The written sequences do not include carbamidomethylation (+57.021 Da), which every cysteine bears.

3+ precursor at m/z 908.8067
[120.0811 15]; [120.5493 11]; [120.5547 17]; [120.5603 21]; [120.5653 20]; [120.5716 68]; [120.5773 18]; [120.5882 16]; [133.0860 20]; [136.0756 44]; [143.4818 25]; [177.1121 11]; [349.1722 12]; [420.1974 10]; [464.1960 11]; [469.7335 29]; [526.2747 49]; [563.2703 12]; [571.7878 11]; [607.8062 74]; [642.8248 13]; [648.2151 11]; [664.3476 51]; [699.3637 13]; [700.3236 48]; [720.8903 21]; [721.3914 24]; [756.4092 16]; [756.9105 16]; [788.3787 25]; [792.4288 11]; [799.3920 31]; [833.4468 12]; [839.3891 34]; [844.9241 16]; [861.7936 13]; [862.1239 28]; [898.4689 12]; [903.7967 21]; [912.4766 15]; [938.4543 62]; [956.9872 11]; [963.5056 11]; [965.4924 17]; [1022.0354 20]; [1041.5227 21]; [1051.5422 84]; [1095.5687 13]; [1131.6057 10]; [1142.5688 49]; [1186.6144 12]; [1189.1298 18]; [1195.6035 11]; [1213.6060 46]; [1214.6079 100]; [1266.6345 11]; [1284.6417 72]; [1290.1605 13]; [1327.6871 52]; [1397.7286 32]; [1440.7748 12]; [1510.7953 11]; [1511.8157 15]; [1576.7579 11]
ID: no confident match

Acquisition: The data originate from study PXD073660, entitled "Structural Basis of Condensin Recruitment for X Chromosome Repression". Sample from Caenorhabditis elegans. Conditions of this sample: treatment: BS3 cross-linking; dose: 0.5 mM BS3; extract: in-gel trypsin digest of cross-linked bands. The peptides result from digestion with trypsin. The instrument used was Orbitrap Ascend.